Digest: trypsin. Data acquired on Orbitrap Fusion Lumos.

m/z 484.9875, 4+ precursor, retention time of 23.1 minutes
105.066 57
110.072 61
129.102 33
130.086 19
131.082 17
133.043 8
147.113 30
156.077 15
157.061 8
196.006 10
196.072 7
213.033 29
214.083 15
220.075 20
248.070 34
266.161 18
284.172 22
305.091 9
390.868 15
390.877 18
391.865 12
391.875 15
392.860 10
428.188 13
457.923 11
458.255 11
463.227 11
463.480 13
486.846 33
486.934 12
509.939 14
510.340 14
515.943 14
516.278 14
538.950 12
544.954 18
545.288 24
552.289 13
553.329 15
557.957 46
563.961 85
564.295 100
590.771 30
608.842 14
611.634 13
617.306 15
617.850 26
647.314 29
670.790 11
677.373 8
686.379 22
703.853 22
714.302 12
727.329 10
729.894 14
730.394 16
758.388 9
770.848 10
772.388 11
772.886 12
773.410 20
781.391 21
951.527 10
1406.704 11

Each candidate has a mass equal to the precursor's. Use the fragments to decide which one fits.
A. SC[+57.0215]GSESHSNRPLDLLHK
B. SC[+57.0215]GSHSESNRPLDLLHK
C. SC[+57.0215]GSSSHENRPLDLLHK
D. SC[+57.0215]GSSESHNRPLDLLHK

Option C: SC[+57.0215]GSSSHENRPLDLLHK.

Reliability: near certain
Fragment matches:
ion	m/z
imm(H)	110.07
y1-H2O	129.10
y1-NH3	130.09
imm(C(cam))	133.04
y1	147.11
a2	220.08
b2	248.07
y2-H2O	266.16
y2	284.17
b3	305.09
y11+++	457.92
y11+++ isotope	458.26
y16++++	463.23
y16++++ isotope	463.48
y12+++	486.93
y4	510.34
y13+++	515.94
y13+++ isotope	516.28
y14+++	544.95
y14+++ isotope	545.29
y9++	553.33
y15+++	563.96
y15+++ isotope	564.30
y10-H2O++	608.84
y16+++	617.31
y10++	617.85
y11-H2O++	677.37
y11++	686.38
b13++	714.30
y12++	729.89
y12++ isotope	730.39
b14++	770.85
y13++	773.41